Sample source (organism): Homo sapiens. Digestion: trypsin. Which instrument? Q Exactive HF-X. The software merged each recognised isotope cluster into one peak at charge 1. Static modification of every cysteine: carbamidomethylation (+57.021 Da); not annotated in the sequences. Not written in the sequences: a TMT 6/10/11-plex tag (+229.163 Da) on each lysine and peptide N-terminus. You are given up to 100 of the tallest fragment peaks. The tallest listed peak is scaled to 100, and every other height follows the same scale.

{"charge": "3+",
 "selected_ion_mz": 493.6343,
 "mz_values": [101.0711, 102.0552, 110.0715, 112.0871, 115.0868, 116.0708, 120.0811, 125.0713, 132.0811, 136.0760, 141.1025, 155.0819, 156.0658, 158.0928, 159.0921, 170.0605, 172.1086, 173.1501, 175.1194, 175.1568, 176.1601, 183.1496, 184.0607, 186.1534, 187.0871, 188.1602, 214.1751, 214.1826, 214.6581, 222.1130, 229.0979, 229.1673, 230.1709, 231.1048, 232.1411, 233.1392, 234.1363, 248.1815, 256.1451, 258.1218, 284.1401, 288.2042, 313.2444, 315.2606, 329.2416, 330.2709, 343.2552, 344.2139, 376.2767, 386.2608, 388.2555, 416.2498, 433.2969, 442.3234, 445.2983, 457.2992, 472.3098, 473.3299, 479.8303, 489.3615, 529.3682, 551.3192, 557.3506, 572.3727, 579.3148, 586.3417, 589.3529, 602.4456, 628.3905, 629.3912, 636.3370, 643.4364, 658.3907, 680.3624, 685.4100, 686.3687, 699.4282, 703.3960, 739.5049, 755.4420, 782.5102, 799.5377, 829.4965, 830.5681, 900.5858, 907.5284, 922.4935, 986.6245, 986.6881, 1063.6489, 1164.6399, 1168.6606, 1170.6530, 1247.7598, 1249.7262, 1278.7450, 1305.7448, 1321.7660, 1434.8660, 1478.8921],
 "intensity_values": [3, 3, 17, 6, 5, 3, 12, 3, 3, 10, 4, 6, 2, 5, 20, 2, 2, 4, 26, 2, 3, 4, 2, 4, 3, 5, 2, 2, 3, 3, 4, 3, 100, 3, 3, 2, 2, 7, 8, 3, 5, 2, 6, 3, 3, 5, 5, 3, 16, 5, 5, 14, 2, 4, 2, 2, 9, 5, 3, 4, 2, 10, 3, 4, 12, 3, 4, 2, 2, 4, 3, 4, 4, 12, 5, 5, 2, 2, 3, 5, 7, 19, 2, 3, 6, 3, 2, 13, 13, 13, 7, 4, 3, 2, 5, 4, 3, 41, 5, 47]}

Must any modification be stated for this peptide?
No, none to report.

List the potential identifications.
WYTPIKGR
Certainty: almost certain, 98%
Other candidates: -

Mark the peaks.
112.0871 (R-NH3 immonium) | 136.0760 (Y immonium) | 158.0928 (y1-NH3) | 159.0921 (W immonium) | 175.1194 (y1) | 230.1709 (cleaved tag) | 232.1411 (y2) | 388.2555 (a1) | 416.2498 (b1) | 551.3192 (a2) | 572.3727 (y3-NH3) | 579.3148 (b2) | 680.3624 (b3) | 782.5102 (y5-NH3) | 799.5377 (y5) | 900.5858 (y6) | 1063.6489 (y7) | 1247.7598 (b6) | 1478.8921 (prec)

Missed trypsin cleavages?
The missed-cleavage count is 1, with no cut after K6.

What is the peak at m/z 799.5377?
mz=799.5377; ion=y5; description=the last 5 residues (PIKGR), charge 1+